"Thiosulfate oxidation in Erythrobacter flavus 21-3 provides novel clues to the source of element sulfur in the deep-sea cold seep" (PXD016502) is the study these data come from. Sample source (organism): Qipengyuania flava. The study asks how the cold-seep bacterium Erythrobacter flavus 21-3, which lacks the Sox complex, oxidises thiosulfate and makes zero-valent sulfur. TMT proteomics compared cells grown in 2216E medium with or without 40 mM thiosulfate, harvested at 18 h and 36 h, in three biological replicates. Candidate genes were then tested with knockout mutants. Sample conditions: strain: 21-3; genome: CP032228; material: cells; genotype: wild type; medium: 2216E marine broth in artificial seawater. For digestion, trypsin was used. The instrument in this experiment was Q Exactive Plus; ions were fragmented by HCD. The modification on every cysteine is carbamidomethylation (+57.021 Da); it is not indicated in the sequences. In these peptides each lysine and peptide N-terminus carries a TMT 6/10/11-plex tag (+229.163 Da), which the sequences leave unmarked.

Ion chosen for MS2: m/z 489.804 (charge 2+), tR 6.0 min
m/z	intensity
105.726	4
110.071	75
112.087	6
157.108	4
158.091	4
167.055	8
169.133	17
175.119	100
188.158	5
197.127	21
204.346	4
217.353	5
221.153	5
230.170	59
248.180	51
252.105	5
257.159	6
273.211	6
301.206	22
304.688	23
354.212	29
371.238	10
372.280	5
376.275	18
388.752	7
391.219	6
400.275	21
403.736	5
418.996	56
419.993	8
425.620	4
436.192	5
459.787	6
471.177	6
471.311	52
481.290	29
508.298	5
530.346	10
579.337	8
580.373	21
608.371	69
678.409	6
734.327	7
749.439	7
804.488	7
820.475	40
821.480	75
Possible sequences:
  AVAHPVR - 99%
Modifications: only the fixed ones | Bond coverage: 5 of 6 | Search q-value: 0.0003 | Protein match: Transcriptional regulator (D0Y83_15230, A0A222ESD2) | Residues: 12-18 | Species: Qipengyuania flava | Observed mass: 977.593 Da | Order not fixed by the main ion series: P5-V6
Explained peaks: 110.07 = immonium H | 112.09 = immonium R-NH3 | 157.11 = y1-H2O | 158.09 = y1-NH3 | 169.13 = int(PV-CO) | 175.12 = y1 | 197.13 = int(PV) | 230.17 = whole tag | 257.16 = y2-NH3 | 273.21 = a1 | 301.21 = b1 | 304.69 = b4^2 | 354.21 = y3-NH3 | 371.24 = y3 | 372.28 = a2 | 400.28 = b2 | 471.31 = b3 | 481.29 = precursor-NH3^2 | 508.30 = y4 | 579.34 = y5 | 580.37 = a4 | 608.37 = b4 | 678.41 = y6 | 804.49 = b6